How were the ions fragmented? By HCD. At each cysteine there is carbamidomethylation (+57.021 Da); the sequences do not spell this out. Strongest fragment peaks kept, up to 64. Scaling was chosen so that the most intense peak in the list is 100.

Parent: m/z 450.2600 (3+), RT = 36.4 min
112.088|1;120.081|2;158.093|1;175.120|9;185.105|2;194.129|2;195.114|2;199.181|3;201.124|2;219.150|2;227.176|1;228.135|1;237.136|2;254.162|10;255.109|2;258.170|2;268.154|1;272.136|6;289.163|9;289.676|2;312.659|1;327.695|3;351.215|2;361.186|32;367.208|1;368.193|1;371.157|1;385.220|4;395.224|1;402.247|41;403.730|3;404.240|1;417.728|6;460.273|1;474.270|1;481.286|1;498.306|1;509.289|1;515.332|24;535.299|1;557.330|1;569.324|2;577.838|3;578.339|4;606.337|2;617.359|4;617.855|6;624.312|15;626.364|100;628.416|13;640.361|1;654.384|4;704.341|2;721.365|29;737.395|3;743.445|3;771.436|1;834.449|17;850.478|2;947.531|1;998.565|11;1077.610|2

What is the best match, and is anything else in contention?
PPRPSADLILNR
Posterior probability: 0.90
Also possible: none

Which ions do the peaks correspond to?
626.364 → y11++
402.247 → y3
361.186 → b7++
721.365 → b7
515.332 → y4
834.449 → b8
624.312 → internal PRPSAD
628.416 → y5
998.565 → y9
254.162 → internal PR
175.120 → y1
289.163 → y2
417.728 → b8++
617.855 → y11-NH3++
272.136 → y2-NH3
617.359 → y11-H2O++
385.220 → y3-NH3
578.339 → a6
577.838 → y10++
743.445 → y6
199.181 → internal LI-CO
606.337 → b6
195.114 → b2
351.215 → b3
704.341 → b7-NH3
258.170 → y4++
569.324 → y10-NH3++
158.093 → y1-NH3
947.531 → b9
498.306 → y4-NH3
227.176 → internal LI
371.157 → internal PSAD
228.135 → internal LN
535.299 → b5
268.154 → b5++
474.270 → b9++
112.088 → imm R-NH3

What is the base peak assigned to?
At m/z 626.364 the ion is y11++, which denotes the last 11 residues (PRPSADLILNR), charge 2+.

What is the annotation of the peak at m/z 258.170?
m/z 258.170 is y4++: the last 4 residues (ILNR), charge 2+.

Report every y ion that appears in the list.
y1, y2, y3, y4, y5, y6, y9, y10 and y11.